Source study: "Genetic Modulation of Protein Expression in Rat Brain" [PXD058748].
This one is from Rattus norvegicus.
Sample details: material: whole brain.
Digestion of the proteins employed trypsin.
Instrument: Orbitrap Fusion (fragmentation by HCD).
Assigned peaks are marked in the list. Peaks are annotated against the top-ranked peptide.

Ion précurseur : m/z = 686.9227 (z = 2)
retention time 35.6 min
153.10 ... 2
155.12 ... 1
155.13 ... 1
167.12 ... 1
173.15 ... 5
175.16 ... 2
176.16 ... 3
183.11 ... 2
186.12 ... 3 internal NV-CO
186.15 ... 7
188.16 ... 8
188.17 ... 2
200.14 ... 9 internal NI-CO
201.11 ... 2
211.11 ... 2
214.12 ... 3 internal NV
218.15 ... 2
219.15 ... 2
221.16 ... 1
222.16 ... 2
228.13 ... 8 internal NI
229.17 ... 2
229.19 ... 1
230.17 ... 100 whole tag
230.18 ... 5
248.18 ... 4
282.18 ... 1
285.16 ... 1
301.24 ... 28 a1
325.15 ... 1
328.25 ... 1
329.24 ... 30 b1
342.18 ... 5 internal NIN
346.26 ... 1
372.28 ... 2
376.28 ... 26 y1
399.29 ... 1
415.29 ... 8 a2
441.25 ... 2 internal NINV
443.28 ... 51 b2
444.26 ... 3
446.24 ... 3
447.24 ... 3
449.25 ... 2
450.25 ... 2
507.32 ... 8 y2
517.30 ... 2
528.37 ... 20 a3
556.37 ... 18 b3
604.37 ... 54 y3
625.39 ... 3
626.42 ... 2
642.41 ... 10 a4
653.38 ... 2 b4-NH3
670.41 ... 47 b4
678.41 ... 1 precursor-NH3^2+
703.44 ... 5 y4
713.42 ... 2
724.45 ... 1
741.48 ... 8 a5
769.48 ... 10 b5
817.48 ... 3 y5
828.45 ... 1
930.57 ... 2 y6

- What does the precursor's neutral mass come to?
  1371.831 Da, found by subtracting 1.00728 from the m/z and multiplying the difference by 2.

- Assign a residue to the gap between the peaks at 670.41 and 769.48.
  Measured gap 99.07 versus residue mass 99.07: a match to valine (V).

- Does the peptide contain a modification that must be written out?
  Yes, list a TMT 6/10/11-plex tag on the N-terminus and a TMT 6/10/11-plex tag on K8.

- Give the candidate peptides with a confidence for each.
  [+229.1629]-VNINVPMK[+229.1629]
Estimated confidence: 0.99
Competing matches: none in contention

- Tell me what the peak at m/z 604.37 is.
  m/z 604.37 is due to y3, that is, the last 3 residues (PMK), charge 1+.

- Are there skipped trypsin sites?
  There are none.

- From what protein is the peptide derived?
  Cullin-1 (Cul1, A0A8I5Y0H0), residues 682 to 689.